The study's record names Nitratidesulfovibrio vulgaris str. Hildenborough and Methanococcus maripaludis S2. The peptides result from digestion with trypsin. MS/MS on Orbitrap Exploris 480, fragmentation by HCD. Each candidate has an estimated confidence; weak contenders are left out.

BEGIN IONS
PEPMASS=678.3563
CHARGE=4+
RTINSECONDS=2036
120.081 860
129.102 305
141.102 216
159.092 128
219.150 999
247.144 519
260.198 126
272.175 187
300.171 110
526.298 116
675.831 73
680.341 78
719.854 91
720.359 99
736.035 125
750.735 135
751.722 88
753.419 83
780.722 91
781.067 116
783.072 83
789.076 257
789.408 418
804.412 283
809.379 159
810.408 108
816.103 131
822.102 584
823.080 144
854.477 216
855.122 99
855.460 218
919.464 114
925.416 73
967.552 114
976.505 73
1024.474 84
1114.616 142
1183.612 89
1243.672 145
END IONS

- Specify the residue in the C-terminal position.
  Lysine, symbol K.

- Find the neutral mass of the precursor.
  It comes to 2709.396 Da, via (m/z − 1.00728) × 4.

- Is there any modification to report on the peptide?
  None.

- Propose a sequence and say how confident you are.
  FVVDGTEKTNTFKEFLTNIHEIK
Conf.: 90%

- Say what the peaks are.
  120.081 [imm. F], 129.102 [y1-H2O], 219.150 [a2], 247.144 [b2], 260.198 [y2], 526.298 [y4], 750.735 [y19³⁺], 753.419 [y6], 789.076 [y20³⁺], 789.408 [y20³⁺ 13C], 822.102 [y21³⁺], 854.477 [y7], 855.122 [y22³⁺], 855.460 [y22³⁺ 13C], 967.552 [y8], 1114.616 [y9], 1243.672 [y10]

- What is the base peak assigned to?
  The ion a2 gives the peak at m/z 219.150; it corresponds to the first 2 residues (FV), charge 1+, minus CO.

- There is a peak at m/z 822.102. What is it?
  Ion: y21³⁺. m/z: 822.102. Corresponds to the last 21 residues (VDGTEKTNTFKEFLTNIHEIK), charge 3+.

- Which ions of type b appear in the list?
  b2.

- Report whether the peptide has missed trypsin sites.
  Total missed: 2 (after K8 and K13).